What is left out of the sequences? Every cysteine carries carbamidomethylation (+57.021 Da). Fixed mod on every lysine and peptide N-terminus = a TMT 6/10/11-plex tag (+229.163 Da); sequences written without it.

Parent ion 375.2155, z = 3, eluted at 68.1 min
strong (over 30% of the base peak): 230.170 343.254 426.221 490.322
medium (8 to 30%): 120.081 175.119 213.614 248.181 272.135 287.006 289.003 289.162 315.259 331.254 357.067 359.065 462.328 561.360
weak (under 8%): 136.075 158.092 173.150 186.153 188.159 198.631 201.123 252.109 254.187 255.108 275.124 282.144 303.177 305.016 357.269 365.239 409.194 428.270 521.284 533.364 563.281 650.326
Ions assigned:
120.081: Imm-F
158.092: y1-NH3
175.119: y1
213.614: y3(2+)
230.170: intact tag
252.109: internal HN
272.135: y2-NH3
275.124: internal HH
282.144: y4(2+)
289.162: y2
315.259: a1
343.254: b1
409.194: y3-NH3
426.221: y3
462.328: a2
490.322: b2
533.364: a3
561.360: b3
563.281: y4
Ranked matches:
  LFAHHNR - very high, 99%
Mods: only the fixed ones
Theoretical neutral mass: 1122.6250 Da
Matched intensity: 71%
Backbone bonds with an ion: 6 of 6
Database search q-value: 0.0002
Taxon: Homo sapiens
Neutral mass: 1122.625 Da

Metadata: The sample material stems from Homo sapiens. Conditions of this sample: material: lung tissue; clinical group: never-smoker lung adenocarcinoma without EGFR or ALK alteration; extract: tryptic peptides, high-pH reversed-phase fraction, global proteome; fraction: 19. The proteins were cleaved with trypsin. Instrument used: Q Exactive. Fragmentation used: HCD.